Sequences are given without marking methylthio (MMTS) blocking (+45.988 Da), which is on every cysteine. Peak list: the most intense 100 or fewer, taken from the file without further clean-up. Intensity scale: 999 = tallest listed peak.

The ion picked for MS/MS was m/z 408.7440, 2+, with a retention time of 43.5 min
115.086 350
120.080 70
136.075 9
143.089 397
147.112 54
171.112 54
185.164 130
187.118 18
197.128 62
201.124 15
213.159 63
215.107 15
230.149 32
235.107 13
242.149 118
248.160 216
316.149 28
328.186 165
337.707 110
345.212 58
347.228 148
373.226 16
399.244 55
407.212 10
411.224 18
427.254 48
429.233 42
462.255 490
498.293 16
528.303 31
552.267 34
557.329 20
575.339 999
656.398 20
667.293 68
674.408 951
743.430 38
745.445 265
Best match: AAVIDVTK
Confidence: 0.99
Modified residues: none; Molecular formula: C36H65N9O12; Error: -2.2 ppm; Share of listed intensity explained: 83%; Stretches of unproven order: none
Fragment annotation: y(5) (575.339), y(6) (674.408), y(4) (462.255), a(2) (115.086), y(7) (745.445), y(2) (248.160), int VID (328.186), y(3) (347.228), int VI-CO (185.164), b(3) (242.149), y(6)^2 (337.707), int VI (213.159), y(1) (147.112), int AV (171.112), int VIDV (427.254), int IDVT (429.233), y(2)-H2O (230.149), int DVT (316.149), y(5)-H2O (557.329), y(6)-H2O (656.398), y(7)^2 (373.226), int VT (201.124)

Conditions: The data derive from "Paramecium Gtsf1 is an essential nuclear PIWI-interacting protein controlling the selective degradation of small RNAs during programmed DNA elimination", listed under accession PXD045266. Sample species: Paramecium triaurelia. Conditions of this sample: strain: 51; material: whole cells; time: about 1.5 h before onset of autogamy; extract: anti-FLAG immunoprecipitation. Enzyme used for proteolysis: trypsin. The measurements were made on LTQ Orbitrap Elite.